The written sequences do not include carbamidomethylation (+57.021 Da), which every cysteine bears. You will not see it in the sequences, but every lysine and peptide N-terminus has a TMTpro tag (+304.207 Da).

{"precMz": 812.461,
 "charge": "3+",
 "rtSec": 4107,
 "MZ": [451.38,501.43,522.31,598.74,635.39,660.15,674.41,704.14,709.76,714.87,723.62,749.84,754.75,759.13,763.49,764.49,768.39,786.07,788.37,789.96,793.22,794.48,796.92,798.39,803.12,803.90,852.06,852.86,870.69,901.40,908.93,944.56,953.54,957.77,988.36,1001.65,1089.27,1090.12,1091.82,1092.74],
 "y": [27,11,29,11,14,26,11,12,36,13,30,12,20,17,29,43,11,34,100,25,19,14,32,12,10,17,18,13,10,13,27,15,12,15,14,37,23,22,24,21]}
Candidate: VNRPS[Phospho]LLEIHEQLAK (99%)
Chemical formula: C93[13C]14H182N25[15N]4O32P | Calculated monoisotopic mass: 2434.3594 Da | Intensity explained: 37% | Backbone bonds with an ion: 7 of 14 | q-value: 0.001 | From protein: Solute carrier family 12 member 1 (Slc12a1, P55014) | Position in protein: 122-136 | Measured neutral mass: 2434.361 Da
Fragment matches: 788.37 b11-H3PO4^2+, 723.62 b10-H3PO4^2+, 763.49 y4, 522.31 y2, 451.38 y1, 852.06 b12-H3PO4^2+, 957.77 b13^2+, 635.39 y3, 901.40 b12^2+, 953.54 b6-H3PO4, 749.84 y10^2+, 704.14 b9^2+, 674.41 b3

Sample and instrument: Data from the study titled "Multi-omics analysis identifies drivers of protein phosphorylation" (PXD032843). The sample was prepared from Mus musculus. Sample details: strain: Collaborative Cross strains (mixed in multiplex); material: kidney; treatment: fasted 6 hours; extract: Fe-NTA phosphopeptide enrichment; multiplexed samples: male and female mice of 58 Collaborative Cross strains plus pooled reference. The proteins were cleaved with trypsin. The fragmentation method was CID. Expect fragment mass errors of up to 0.5 m/z.